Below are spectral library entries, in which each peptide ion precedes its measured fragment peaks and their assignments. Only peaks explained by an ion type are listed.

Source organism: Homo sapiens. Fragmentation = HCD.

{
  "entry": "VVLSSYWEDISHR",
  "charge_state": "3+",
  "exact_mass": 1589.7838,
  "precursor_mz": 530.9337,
  "peaks": [[102.055, 4, "imm. E"], [110.072, 5, "imm. H"], [136.076, 31, "imm. Y"], [159.092, 25, "imm. W"], [171.149, 100, "a2"], [173.129, 8, "internal LS-28"], [175.071, 2, "internal SS"], [175.119, 15, "y1"], [183.113, 5, "internal LS-18"], [185.165, 9, "internal VL-28"], [199.144, 48, "b2"], [201.123, 14, "internal LS"], [213.160, 5, "internal VL"], [223.108, 11, "internal SY-28"], [251.102, 2, "internal SY"], [270.145, 14, "internal LSS-18"], [288.155, 3, "internal LSS"], [312.178, 5, "y2"], [316.129, 3, "internal WE"], [320.124, 7, "internal SSY-18"], [322.155, 3, "internal YW-28"], [338.135, 2, "internal SSY"], [350.149, 4, "internal YW"], [399.210, 20, "y3"], [431.155, 2, "internal WED"], [479.194, 3, "internal YWE"], [512.294, 13, "y4"], [524.216, 2, "internal SSYW"], [627.321, 27, "y5"], [738.356, 3, "y6-18"], [756.364, 39, "y6"], [925.413, 2, "y7-17"], [942.443, 43, "y7"], [1105.503, 8, "y8"], [1192.539, 7, "y9"], [1279.569, 6, "y10"]]
}
Confidence in the match: 99%

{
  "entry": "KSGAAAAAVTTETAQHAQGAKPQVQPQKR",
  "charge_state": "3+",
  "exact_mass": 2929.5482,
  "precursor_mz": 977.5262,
  "peaks": [[175.119, 23, "y1"], [216.098, 6, "internal SGA"], [216.135, 6, "b2"], [271.141, 5, "internal GAAA"], [287.134, 13, "internal SGAA"], [344.192, 10, "b4"], [387.235, 8, "a5"], [397.221, 5, "b5-18"], [415.229, 18, "b5"], [458.271, 11, "a6"], [486.266, 28, "b6"], [490.786, 5, "y8^2"], [511.299, 5, "y4-17"], [528.324, 32, "y4"], [557.303, 25, "b7"], [628.340, 19, "b8"], [656.381, 14, "y5"], [727.408, 20, "b9"], [748.377, 10, "b16^2"], [755.450, 5, "y6"], [783.896, 6, "b17^2"], [786.940, 14, "y14^2"], [828.454, 7, "b10"], [847.925, 7, "b18^2"], [848.423, 8, "b18^2+i"], [850.966, 7, "y15^2"], [886.489, 7, "y16^2"], [937.008, 9, "y17^2"], [963.531, 7, "y8-17"], [971.513, 10, "p-18^3"], [980.561, 100, "y8"], [1001.535, 7, "y18^2"], [1052.051, 11, "y19^2"], [1094.063, 5, "y20-17^2"], [1102.579, 26, "y20^2"], [1108.660, 15, "y9"], [1152.110, 28, "y21^2"], [1187.631, 25, "y22^2"], [1214.637, 6, "y23-17^2"], [1223.149, 30, "y23^2"], [1236.716, 25, "y11"], [1258.670, 29, "y24^2"], [1294.187, 16, "y25^2"], [1358.216, 11, "y27^2"], [1358.707, 20, "y27^2+i"], [1364.773, 24, "y12"], [1393.210, 5, "y28-17^2"], [1401.732, 21, "y28^2"], [1435.810, 28, "y13"], [1572.873, 15, "y14"]]
}
Confidence in the match: 99%